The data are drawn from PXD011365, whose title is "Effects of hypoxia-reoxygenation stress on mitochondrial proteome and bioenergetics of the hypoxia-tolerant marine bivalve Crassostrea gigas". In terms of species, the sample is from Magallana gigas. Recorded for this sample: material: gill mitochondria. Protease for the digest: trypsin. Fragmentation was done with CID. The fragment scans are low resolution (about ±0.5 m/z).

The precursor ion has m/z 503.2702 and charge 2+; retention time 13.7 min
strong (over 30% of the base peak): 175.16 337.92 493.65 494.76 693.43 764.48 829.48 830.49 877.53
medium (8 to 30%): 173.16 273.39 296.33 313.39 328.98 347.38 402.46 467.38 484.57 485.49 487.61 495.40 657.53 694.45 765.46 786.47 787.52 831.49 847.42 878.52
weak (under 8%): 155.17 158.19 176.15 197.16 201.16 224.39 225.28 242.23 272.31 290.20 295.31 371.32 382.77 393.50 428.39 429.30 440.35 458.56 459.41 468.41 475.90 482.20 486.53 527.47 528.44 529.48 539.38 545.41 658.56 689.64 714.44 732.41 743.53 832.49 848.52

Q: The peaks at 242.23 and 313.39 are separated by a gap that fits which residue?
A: The spacing of 71.16 matches alanine (A), whose residue mass is 71.04.

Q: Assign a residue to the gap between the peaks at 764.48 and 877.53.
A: The separation is 113.05, consistent with leucine or isoleucine (L/I) at residue mass 113.08.

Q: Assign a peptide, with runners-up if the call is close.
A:
  KLAPEYER 99%

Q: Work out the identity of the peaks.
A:
158.19 → y1-NH3
175.16 → y1
224.39 → b2-H2O
225.28 → b2-NH3
242.23 → b2
295.31 → b3-H2O
296.33 → b3-NH3
313.39 → b3
347.38 → y5++
382.77 → y6++
467.38 → y3
468.41 → y3 13C
494.76 → parent-H2O++
539.38 → b5
693.43 → y5
694.45 → y5 13C
764.48 → y6
765.46 → y6 13C
877.53 → y7
878.52 → y7 13C

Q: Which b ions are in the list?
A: b2, b3 and b5.